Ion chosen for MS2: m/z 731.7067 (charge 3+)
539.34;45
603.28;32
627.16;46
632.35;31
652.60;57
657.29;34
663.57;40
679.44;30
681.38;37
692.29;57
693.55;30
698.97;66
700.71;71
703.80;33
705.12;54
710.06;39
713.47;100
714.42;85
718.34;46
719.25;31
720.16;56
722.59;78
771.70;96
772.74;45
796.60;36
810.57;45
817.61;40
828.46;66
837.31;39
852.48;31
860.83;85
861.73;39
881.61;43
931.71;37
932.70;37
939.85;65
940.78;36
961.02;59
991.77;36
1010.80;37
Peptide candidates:
* VSGPVVIAENM[Oxidation]AGAAMYELVR	0.90
Calculated mass: 2192.0970 Da
Error: +0.6 ppm
Intensity explained: 19%
Cleavages seen: 6 of 20
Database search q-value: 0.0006
Protein match: V-type proton ATPase catalytic subunit A (SELMODRAFT_169650, D8RAI7)
Order not fixed by the main ion series: V1-V6, A8-E9, N10-A14, Y17-R21
Ion assignments: 679.44 -> y(5), 810.57 -> y(6) +M, 881.61 -> y(7) +A, 771.70 -> y(14)^2+, 539.34 -> b(6), 652.60 -> b(7) +I, 852.48 -> b(9) +AE, 657.29 -> b(14)^2+

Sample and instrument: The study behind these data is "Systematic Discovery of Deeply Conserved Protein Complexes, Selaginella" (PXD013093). This one is from Selaginella moellendorffii. Native extract in Tris/NaCl/NP40 buffer; SEC or triple-column ion exchange (PolyWax, PolyWax, PolyCAT) HPLC fractionation; SP3 or ultrafiltration buffer exchange, reduction/alkylation, trypsin digest, C18 desalting; 75 min data-dependent LC-MS/MS on Orbitrap Fusion/Lumos. Sample conditions: run type: fraction series; material: green tissue; extract: native protein extract, size exclusion chromatography; fraction: SEC fraction 04. Proteolysis: trypsin. Spectrometer: Orbitrap Fusion Lumos. The fragment scans are low resolution (about ±0.5 m/z).